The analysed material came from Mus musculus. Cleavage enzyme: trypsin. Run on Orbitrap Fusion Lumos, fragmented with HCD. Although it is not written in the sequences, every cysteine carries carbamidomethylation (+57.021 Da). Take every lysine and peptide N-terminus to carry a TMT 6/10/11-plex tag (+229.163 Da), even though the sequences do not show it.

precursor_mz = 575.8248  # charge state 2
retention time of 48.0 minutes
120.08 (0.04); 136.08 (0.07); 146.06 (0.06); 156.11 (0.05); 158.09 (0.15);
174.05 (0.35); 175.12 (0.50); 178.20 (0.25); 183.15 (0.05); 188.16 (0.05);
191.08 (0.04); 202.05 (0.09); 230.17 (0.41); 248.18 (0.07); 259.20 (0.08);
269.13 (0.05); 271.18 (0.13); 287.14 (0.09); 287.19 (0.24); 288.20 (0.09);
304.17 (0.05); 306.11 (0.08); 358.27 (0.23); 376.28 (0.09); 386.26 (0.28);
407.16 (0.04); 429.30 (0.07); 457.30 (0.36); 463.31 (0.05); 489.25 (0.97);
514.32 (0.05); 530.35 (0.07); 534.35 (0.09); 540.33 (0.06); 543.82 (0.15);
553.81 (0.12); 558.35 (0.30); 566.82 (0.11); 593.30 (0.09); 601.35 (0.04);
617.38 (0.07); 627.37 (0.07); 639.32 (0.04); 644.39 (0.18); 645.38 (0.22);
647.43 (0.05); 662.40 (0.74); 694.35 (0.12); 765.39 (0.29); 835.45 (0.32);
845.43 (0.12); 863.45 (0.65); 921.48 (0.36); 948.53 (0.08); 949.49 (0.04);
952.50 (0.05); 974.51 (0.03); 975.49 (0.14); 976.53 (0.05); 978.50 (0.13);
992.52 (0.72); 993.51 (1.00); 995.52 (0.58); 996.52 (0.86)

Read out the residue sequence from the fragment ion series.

The precursor ion at m/z 575.8248 carries charge 2+, so its neutral mass is 1149.635 Da.

y ladder (C-terminus first), start = water + proton (19.018):
y1 175.12: +156.10 = R
y2 288.20: +113.08 = L/I
y 593.30: +305.10 = a gap, not read here
y 694.35: +101.05 = T
y 765.39: +71.04 = A
Remaining mass between the last y ion and MH+: 385.25 = a gap that fits R, or G + V, after taking off the terminal +229.16 (order open)

b ions read from the N-terminal end; the starting point is a proton (1.007):
b1 287.19: +286.18 = G with the terminal +229.16
b2 386.26: +99.07 = V
b3 457.30: +71.04 = A
b4 558.35: +101.05 = T
b5 645.38: +87.03 = S
b 863.45: +218.07 = a gap that fits A + M(+15.99), or M + S (order open)
b 976.53: +113.08 = L/I
MH+ - H2O - last b ion: 156.10 = R

Putting the steps together: GVATS<gap 218.07>LR. This is not a full sequence. L is written for L/I.

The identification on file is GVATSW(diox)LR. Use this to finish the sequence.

218.07 = W(diox) (calculated 218.069)
Calculated mass 1149.635 Da; observed 1149.635 Da.

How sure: 90%
Assigned peaks: 175.12: y1, 288.20: y2, 593.30: y4, 694.35: y5, 765.39: y6, 287.19: b1, 386.26: b2, 457.30: b3, 558.35: b4, 645.38: b5, 863.45: b6, 976.53: b7, 158.09: y1-NH3, 271.18: y2-NH3, 489.25: y3-NH3, 540.33: b4-H2O, 627.37: b5-H2O, 845.43: b6-H2O, 259.20: a1, 358.27: a2, 429.30: a3, 530.35: a4, 617.38: a5, 835.45: a6, 948.53: a7, 566.82: prec-H2O 2+, 407.16: int. TSW(diox), 230.17: intact tag